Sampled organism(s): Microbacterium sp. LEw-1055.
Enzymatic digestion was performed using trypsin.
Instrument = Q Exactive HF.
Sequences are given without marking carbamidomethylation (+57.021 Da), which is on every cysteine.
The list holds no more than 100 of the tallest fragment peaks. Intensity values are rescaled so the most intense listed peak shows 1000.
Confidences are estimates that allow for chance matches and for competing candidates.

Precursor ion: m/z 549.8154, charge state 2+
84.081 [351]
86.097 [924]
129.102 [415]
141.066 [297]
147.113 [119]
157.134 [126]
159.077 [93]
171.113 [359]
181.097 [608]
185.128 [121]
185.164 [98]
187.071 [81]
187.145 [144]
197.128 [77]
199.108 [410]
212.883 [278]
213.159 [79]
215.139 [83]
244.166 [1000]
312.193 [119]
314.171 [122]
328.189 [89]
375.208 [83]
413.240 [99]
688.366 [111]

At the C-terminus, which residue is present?
That is lysine (K).

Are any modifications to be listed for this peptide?
Modifications to report: none.

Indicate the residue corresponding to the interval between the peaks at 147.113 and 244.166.
Gap 97.053: proline (P), residue mass 97.053.

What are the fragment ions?
y1 +K (147.113), y2 +P (244.166), y3 +M (375.208), y6 +VDV (688.366), b2 +PT (199.108), b3 +I (312.193), y1-H2O (129.102), b2-H2O (181.097), a2 (171.113), IV-CO internal (185.164), TI-CO internal (187.145), TI-H2O internal (197.128), IV internal (213.159), TI internal (215.139), VVD internal (314.171), VVDV internal (413.240), Imm-K-NH3 (84.081), Imm-L/I (86.097)

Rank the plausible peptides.
PTIVVDVMPK 99%

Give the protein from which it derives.
Phosphoribosylformylglycinamidine synthase subunit PurS (purS, A0A147EN25, Microbacterium testaceum), residues 2 to 11; it is shared, with other genes numbering 1.